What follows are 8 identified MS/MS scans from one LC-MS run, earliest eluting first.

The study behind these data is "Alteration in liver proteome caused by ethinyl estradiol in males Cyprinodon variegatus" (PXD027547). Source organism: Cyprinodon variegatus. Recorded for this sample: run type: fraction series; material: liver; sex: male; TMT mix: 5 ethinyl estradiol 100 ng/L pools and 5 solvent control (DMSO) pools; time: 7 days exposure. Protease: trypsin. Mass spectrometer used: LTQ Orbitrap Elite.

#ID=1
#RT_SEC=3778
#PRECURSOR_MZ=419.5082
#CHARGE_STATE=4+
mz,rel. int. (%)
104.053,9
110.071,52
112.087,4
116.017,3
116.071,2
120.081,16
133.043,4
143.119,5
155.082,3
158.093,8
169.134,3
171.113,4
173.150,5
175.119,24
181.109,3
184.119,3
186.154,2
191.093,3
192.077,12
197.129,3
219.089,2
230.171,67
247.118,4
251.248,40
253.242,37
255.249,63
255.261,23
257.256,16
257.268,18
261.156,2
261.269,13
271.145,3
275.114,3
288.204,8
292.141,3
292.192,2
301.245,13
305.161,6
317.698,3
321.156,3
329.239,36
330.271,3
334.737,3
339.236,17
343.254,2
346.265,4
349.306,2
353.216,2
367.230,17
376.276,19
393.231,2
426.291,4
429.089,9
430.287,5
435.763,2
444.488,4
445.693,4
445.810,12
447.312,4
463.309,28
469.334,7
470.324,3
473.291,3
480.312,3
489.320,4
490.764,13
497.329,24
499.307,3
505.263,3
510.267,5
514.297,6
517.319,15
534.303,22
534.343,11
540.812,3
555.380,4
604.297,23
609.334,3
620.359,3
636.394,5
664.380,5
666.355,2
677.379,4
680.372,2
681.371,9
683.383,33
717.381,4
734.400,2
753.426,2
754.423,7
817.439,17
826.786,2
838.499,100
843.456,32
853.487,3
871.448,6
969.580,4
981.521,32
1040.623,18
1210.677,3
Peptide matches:
1. [TMT6plex]-VPAHAVVTRPEIR with an M+1 precursor (almost certain, 99%)
PTMs: a TMT 6/10/11-plex tag on the N-terminus; Bond coverage: 9 of 12
Identified fragments: 110.071 imm. H, 112.087 imm. R-NH3, 158.093 y1-NH3, 175.119 y1, 230.171 tag ion, 288.204 y2, 301.245 a1, 317.698 b4++, 329.239 b1, 353.216 b5++, 393.231 y10+++, 426.291 b2, 435.763 y7++, 469.334 a3, 497.329 b3, 514.297 y4, 664.380 y12-H2O++, 754.423 y6-NH3, 853.487 y7-NH3, 969.580 y8, 1040.623 y9

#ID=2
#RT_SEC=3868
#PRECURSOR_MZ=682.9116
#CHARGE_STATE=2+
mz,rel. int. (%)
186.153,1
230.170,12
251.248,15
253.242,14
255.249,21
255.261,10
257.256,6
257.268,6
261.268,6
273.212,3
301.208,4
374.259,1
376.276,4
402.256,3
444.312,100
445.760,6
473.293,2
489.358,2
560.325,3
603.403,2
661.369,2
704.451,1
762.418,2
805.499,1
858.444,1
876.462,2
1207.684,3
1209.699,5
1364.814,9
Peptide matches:
1. [TMT6plex]-ATASTTNLK[TMT6plex] (highly likely, 90%)
PTMs: a TMT 6/10/11-plex tag on the N-terminus and a TMT 6/10/11-plex tag on K9; Bond coverage: 8 of 8
Identified fragments: 230.170 tag ion, 273.212 a1, 301.208 b1, 374.259 a2, 376.276 y1, 402.256 b2, 473.293 b3, 489.358 y2, 560.325 b4, 603.403 y3, 661.369 b5, 704.451 y4, 762.418 b6, 805.499 y5, 876.462 b7, 1364.814 prec

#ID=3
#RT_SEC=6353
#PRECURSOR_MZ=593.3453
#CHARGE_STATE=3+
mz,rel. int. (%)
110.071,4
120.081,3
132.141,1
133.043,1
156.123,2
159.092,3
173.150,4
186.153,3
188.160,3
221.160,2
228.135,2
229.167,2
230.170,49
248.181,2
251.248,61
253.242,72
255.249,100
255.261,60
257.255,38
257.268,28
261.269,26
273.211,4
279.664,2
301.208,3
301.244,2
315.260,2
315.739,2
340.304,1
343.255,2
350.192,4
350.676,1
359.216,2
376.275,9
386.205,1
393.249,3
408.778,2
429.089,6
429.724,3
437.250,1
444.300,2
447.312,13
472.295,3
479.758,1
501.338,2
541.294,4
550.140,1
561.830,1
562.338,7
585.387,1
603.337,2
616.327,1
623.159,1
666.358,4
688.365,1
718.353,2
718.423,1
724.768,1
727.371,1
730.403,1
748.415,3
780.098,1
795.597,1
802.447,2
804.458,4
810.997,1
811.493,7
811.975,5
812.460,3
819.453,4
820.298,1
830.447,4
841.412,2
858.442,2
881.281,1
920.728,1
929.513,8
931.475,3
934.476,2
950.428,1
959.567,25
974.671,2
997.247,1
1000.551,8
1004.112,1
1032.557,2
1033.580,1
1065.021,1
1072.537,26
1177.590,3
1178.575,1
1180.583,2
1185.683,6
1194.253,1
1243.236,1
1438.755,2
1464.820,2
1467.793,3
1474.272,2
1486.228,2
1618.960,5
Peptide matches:
1. [TMT6plex]-AK[TMT6plex]WDAWN[Deamidated]AK[TMT6plex] (highly likely, 90%)
PTMs: a TMT 6/10/11-plex tag on the N-terminus, a TMT 6/10/11-plex tag on K2, deamidation on N7 and a TMT 6/10/11-plex tag on K9; Bond coverage: 7 of 8
Identified fragments: 159.092 imm. W, 230.170 tag ion, 273.211 a1, 301.208 b1, 376.275 y1, 447.312 y2, 562.338 y3, 666.358 b7++, 730.403 y8-H2O++, 748.415 y4, 819.453 y5, 934.476 y6, 959.567 b4

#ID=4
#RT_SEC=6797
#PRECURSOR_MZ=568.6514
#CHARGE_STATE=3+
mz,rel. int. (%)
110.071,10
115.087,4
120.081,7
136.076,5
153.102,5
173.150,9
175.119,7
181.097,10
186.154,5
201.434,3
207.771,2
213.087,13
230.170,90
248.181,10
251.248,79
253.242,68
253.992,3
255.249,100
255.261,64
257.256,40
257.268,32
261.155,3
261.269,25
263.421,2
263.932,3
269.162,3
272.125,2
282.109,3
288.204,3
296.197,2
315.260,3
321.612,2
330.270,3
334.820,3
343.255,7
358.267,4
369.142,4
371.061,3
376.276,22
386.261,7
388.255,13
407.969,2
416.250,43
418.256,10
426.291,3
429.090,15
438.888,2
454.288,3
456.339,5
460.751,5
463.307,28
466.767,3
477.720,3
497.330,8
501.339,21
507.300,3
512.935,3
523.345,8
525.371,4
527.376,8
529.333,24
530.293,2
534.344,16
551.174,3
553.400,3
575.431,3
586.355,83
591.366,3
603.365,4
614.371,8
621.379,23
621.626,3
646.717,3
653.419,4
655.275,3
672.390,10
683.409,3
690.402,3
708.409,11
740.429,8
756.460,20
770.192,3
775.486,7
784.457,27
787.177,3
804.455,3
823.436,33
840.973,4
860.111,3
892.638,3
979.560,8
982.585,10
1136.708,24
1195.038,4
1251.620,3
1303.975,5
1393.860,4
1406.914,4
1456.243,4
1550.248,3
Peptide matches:
1. [TMT6plex]-WLGPTPN[Deamidated]SSASK[TMT6plex] (highly likely, 90%)
PTMs: a TMT 6/10/11-plex tag on the N-terminus, deamidation on N7 and a TMT 6/10/11-plex tag on K12; Bond coverage: 11 of 11
Identified fragments: 230.170 tag ion, 358.267 y1-H2O, 376.276 y1, 388.255 a1, 416.250 b1, 460.751 y7++, 463.307 y2, 501.339 a2, 529.333 b2, 534.344 y3, 586.355 b3, 603.365 y4-H2O, 621.379 y4, 683.409 b4, 690.402 y5-H2O, 708.409 y5, 756.460 a5, 784.457 b5, 823.436 y6

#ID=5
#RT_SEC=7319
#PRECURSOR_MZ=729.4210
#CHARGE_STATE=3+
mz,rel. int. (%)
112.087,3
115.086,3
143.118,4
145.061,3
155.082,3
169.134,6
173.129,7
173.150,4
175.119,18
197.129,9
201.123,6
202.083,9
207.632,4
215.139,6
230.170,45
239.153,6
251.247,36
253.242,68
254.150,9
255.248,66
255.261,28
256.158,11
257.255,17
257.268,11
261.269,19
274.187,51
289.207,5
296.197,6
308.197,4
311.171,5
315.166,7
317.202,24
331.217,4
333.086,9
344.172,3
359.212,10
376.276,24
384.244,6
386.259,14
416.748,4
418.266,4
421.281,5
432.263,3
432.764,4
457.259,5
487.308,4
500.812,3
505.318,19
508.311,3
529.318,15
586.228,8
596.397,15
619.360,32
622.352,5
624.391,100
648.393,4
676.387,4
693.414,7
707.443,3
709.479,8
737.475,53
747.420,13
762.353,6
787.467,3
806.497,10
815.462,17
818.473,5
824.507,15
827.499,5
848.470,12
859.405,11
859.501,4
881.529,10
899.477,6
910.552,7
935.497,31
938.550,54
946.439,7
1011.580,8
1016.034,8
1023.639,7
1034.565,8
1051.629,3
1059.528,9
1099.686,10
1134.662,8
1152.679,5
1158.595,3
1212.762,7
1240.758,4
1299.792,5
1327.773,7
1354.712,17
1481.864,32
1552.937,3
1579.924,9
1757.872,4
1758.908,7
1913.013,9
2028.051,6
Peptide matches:
1. [TMT6plex]-SPPLLSGGLTVSTQNEK[TMT6plex] (almost certain, 99%)
PTMs: a TMT 6/10/11-plex tag on the N-terminus and a TMT 6/10/11-plex tag on K17; Bond coverage: 14 of 16
Identified fragments: 202.083 int SGG, 230.170 tag ion, 289.207 a1, 308.197 int PPL, 315.166 int LSGG, 317.202 b1, 376.276 y1, 386.259 a2, 421.281 int PPLL, 487.308 y2-H2O, 505.318 y2, 508.311 int PPLLS, 596.397 a4, 619.360 y3, 624.391 b4, 709.479 a5, 737.475 b5, 747.420 y4, 806.497 b6-H2O, 824.507 b6, 848.470 y5, 881.529 b7, 910.552 a8, 935.497 y6, 938.550 b8, 1023.639 a9, 1034.565 y7, 1051.629 b9, 1134.662 b10-H2O, 1152.679 b10

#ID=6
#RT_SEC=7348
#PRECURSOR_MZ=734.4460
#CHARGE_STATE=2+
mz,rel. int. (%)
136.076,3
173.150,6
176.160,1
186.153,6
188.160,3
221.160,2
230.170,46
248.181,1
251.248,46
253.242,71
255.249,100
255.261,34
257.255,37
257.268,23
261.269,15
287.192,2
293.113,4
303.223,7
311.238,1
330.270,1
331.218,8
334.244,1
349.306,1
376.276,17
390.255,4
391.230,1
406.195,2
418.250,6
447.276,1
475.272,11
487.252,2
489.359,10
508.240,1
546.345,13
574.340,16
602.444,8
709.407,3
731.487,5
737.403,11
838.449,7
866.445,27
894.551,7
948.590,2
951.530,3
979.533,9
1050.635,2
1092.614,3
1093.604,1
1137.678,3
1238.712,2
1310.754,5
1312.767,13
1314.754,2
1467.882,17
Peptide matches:
1. [TMT6plex]-TSGVYQ[Deamidated]LLK[TMT6plex] (almost certain, 99%)
PTMs: a TMT 6/10/11-plex tag on the N-terminus, deamidation on Q6 and a TMT 6/10/11-plex tag on K9; Bond coverage: 8 of 8
Identified fragments: 136.076 imm. Y, 230.170 tag ion, 303.223 a1, 331.218 b1, 376.276 y1, 390.255 a2, 406.195 int YQ[Deamidated]L, 418.250 b2, 447.276 a3, 475.272 b3, 489.359 y2, 546.345 a4, 574.340 b4, 602.444 y3, 709.407 a5, 731.487 y4, 737.403 b5, 838.449 a6, 866.445 b6, 894.551 y5, 951.530 a7, 979.533 b7, 1050.635 y7, 1092.614 b8, 1137.678 y8, 1467.882 prec

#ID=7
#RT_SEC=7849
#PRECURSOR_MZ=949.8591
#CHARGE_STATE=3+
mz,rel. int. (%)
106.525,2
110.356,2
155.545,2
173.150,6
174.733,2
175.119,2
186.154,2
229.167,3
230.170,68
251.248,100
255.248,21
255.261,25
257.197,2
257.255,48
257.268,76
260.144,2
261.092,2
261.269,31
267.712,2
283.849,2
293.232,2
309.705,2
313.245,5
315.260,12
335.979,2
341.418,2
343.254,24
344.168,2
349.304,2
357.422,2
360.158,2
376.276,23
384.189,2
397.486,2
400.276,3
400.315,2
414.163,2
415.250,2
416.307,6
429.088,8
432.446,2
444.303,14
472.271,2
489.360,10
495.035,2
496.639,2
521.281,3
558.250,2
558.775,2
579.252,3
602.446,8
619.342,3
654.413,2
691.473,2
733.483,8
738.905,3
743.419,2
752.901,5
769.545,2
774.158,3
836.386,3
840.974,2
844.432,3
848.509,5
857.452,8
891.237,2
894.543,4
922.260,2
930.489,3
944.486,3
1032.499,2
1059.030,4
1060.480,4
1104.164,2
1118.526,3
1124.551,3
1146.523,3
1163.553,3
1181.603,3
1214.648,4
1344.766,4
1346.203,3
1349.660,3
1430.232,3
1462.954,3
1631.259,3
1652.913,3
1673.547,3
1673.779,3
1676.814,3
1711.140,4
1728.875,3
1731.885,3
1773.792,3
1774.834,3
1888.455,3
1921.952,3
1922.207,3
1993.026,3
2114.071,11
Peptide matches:
1. [TMT6plex]-LTPSNDEC[Carbamidomethyl]K[TMT6plex]PSAQLN[Deamidated]MLIK[TMT6plex] (highly likely, 90%)
PTMs: a TMT 6/10/11-plex tag on the N-terminus, carbamidomethylation on C8, a TMT 6/10/11-plex tag on K9, deamidation on N15 and a TMT 6/10/11-plex tag on K19; Bond coverage: 11 of 18
Identified fragments: 230.170 tag ion, 315.260 a1, 343.254 b1, 376.276 y1, 416.307 a2, 444.303 b2, 489.360 y2, 602.446 y3, 733.483 y4, 844.432 b11++, 848.509 y5, 857.452 b6, 1118.526 a8, 1146.523 b8, 1344.766 y10

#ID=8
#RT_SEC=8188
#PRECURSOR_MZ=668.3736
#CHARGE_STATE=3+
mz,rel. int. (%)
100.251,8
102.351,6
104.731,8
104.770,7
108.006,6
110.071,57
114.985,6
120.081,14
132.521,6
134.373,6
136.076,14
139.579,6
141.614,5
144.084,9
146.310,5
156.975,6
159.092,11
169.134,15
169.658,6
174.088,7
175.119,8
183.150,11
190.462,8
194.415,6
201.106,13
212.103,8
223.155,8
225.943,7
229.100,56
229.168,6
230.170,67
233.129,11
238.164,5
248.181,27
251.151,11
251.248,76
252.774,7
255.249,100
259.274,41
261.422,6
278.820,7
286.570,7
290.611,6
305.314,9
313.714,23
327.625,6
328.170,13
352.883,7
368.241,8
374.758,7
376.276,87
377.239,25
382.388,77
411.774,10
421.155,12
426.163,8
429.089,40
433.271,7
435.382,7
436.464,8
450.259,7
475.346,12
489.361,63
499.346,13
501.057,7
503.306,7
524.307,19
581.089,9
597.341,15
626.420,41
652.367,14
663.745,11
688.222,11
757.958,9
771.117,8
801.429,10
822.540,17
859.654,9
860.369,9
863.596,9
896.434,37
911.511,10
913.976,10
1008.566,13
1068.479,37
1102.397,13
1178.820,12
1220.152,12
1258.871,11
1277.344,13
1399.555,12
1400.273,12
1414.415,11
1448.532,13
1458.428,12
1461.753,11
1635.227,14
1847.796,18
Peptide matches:
1. [TMT6plex]-FFQEDN[Deamidated]GLPVHIK[TMT6plex] (highly likely, 90%)
PTMs: a TMT 6/10/11-plex tag on the N-terminus, deamidation on N6 and a TMT 6/10/11-plex tag on K13; Bond coverage: 9 of 12
Identified fragments: 110.071 imm. H, 120.081 imm. F, 230.170 tag ion, 313.714 y3++, 376.276 y1, 377.239 b1, 411.774 y5++, 489.361 y2, 524.307 b2, 626.420 y3, 652.367 b3, 822.540 y5, 896.434 b5, 1068.479 b7